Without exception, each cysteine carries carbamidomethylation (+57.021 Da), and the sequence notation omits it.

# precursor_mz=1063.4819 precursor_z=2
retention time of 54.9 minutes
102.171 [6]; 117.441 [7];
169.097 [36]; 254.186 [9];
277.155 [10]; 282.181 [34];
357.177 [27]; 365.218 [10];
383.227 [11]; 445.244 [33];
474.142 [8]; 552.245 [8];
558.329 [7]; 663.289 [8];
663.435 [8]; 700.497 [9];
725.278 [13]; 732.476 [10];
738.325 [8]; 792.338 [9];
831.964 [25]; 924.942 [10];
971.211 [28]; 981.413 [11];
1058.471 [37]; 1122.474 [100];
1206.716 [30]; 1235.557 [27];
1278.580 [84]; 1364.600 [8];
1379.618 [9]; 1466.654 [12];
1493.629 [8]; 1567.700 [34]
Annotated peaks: 552.245 (y5); 1122.474 (y10); 1235.557 (y11); 1364.600 (y12); 357.177 (b3); 1058.471 (y10-CH4SO); 738.325 (y13-H2O^2)
Proposed peptide: VEQYLEELPDTEQSGM[Oxidation]NK
ID confidence: 90%
Competing matches: none
Modifications: oxidation on M16 | Formula: C89H140N22O36S | Error: -1.4 ppm | Intensity explained: 31% | Bonds covered: 5 of 17 | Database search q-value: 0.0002 | Organism: Mus musculus | Order not shown by the fragments: V1-Q3, Y4-E6, P9-Q13, S14-K18
Probably mixed in: YLPAITSTPTVNENDSSTSK, 2+, precursor 1063.02. Ions: 277.155 (b2); 445.244 (b4); 558.329 (b5); 981.413 (y9); 1278.580 (y12); 1466.654 (y14); 1567.700 (y15)

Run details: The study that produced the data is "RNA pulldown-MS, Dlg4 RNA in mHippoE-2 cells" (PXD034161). Sample from Mus musculus. Proteins were cut into peptides with trypsin. Mass spectrometer used: Q Exactive HF.